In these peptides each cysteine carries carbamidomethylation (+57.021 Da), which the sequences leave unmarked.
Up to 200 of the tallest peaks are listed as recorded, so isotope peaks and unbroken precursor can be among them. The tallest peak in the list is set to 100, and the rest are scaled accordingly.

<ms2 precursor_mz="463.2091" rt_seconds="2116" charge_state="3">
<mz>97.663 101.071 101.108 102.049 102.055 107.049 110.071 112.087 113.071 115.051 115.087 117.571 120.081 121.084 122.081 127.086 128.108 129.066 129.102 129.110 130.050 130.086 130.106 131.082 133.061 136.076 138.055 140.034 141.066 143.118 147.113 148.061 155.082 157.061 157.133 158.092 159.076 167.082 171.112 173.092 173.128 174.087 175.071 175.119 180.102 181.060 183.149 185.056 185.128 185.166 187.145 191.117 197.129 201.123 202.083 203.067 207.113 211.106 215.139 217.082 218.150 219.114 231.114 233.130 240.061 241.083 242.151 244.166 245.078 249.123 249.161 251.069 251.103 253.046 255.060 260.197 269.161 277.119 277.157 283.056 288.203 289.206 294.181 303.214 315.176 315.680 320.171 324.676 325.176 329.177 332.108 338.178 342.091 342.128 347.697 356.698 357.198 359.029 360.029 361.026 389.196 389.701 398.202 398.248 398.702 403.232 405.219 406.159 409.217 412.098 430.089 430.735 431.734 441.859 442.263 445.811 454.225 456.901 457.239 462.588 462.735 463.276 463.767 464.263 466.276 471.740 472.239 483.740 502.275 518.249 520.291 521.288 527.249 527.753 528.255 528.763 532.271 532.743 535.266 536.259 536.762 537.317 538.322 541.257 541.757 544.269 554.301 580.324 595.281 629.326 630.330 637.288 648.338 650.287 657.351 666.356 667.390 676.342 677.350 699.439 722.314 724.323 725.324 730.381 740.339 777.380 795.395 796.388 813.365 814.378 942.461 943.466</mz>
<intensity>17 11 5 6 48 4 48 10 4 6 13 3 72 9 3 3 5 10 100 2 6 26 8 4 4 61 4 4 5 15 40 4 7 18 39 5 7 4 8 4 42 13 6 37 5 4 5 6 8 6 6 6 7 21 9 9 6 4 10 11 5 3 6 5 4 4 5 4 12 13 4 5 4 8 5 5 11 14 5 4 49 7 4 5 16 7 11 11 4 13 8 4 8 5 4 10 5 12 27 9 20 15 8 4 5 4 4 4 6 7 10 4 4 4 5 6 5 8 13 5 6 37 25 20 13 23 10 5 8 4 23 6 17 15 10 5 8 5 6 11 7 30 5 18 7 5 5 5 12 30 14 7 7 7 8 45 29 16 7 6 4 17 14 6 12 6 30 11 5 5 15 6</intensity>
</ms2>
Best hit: NSDEFEEAYRK
Estimated confidence: 99%
Competing matches: n/a
PTMs: none
Molecular formula: C59H86N16O23
Bond coverage: 10 of 10
Measured neutral mass: 1386.605 Da
Peak assignments: 129.102 y1-H2O, 120.081 immonium F, 136.076 immonium Y, 102.055 immonium E, 666.356 y5, 147.113 y1, 795.395 y6, 537.317 y4, 130.086 y1-NH3, 471.740 y7²⁺, 520.291 y4-NH3, 389.196 y6-H2O²⁺, 527.249 y8-H2O²⁺, 942.461 y7, 389.701 y6-H2O²⁺+i, 527.753 y8-H2O²⁺+i, 466.276 y3, 174.087 a2, 536.259 y8²⁺, 324.676 y5-H2O²⁺, 269.161 y4²⁺, 528.255 y8-H2O²⁺+2i, 472.239 y7²⁺+i, 112.087 immonium R-NH3, 121.084 immonium F+i, 202.083 b2, 332.108 int. SDE, 398.202 y6²⁺, 648.338 y5-H2O, 536.762 y8²⁺+i, 637.288 y10²⁺, 943.466 y7+i, 777.380 y6-H2O, 185.056 b2-NH3, 538.322 y4+i, 303.214 y2, 398.702 y6²⁺+i, 101.108 immonium K, 406.159 int. EFE, 325.176 y5-H2O²⁺+i

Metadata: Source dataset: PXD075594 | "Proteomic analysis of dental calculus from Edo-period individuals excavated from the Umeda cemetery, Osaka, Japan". Palaeoproteomic analysis of dental calculus from premodern commoners buried in an urban cemetery, used to identify dietary proteins and assess the accessibility of food items. Calculus from each individual was extracted separately, and EDTA and pellet fractions were analysed by LC-MS/MS alongside bone collagen stable isotope analysis. Protease for the digest: trypsin. Data were collected with HCD fragmentation on Q Exactive Plus.